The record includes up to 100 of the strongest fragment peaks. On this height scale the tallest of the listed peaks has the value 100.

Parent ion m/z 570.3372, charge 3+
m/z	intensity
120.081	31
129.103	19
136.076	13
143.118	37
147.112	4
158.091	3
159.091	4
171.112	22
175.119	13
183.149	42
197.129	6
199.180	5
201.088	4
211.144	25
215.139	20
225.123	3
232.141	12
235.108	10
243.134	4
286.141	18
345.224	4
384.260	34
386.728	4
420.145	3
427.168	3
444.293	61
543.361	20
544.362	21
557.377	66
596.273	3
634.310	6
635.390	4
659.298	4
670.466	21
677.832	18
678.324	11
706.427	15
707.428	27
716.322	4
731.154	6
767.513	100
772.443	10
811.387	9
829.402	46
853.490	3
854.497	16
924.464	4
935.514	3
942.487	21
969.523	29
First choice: SK(+114.04)AEELGLPILGVLR (prob. 98%)
Mods: a diglycine remnant of ubiquitin on K2 | Error: +0.8 ppm | Matched intensity: 61% | Backbone bonds with an ion: 7 of 14 | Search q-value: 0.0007 | Residues the ladder does not order: S1-E5, L6-G7, G12-L14
Marked peaks: {"175.119": "y1", "444.293": "y4", "557.377": "y5", "670.466": "y6", "767.513": "y7", "384.260": "y7²⁺", "659.298": "b5", "829.402": "b7", "942.487": "b8", "158.091": "y1-NH3", "811.387": "b7-H2O", "143.118": "internal LG-CO", "171.112": "internal LG", "183.149": "internal LP-CO", "201.088": "internal AE", "211.144": "internal LP", "215.139": "internal EL-CO", "225.123": "internal EL-H2O", "243.134": "internal EL"}

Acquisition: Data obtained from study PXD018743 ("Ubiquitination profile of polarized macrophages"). Biological source: Mus musculus. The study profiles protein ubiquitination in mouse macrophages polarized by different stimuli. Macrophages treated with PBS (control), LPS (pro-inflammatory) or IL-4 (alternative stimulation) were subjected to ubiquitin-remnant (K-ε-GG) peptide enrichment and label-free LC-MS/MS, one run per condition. Experimental condition: material: macrophages; treatment: lipopolysaccharide; extract: K-ε-GG ubiquitin remnant peptide enrichment. Digestion: trypsin. Instrument: Q Exactive, HCD.